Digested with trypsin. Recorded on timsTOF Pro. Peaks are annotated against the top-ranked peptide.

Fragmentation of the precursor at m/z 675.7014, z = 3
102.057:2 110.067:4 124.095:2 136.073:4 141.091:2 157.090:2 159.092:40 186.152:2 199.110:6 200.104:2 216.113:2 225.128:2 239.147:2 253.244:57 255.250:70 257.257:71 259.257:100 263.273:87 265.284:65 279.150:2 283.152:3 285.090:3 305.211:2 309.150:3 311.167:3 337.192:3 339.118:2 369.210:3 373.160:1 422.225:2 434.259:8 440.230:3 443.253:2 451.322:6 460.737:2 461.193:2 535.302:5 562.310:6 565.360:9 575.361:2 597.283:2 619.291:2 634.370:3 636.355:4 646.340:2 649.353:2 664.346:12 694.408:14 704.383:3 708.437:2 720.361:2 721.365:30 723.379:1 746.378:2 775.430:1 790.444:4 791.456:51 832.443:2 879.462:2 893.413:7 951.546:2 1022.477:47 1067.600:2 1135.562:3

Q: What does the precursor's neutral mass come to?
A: From (m/z − 1.00728) × 3 we get 2024.082 Da.

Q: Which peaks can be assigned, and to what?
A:
451.32: y1 +K[TMTpro]
565.36: y2 +N
694.41: y3 +E
791.46: y4 +P
434.26: b1 +[TMTpro]-E
535.30: b2 +T
664.35: b3 +E
721.37: b4 +G
1022.48: b6 +WD
1135.56: b7 +I
646.34: b3-H2O
636.36: a3
159.09: immonium W

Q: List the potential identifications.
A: [TMTpro]-ETEGWDIVPENK[TMTpro] 0.99

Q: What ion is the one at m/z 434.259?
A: You are looking at b1 at m/z 434.259, which corresponds to the first residue (E), charge 1+.

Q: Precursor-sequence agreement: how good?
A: Expected m/z 675.6977; deviation +5.5 ppm.

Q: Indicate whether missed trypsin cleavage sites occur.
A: None.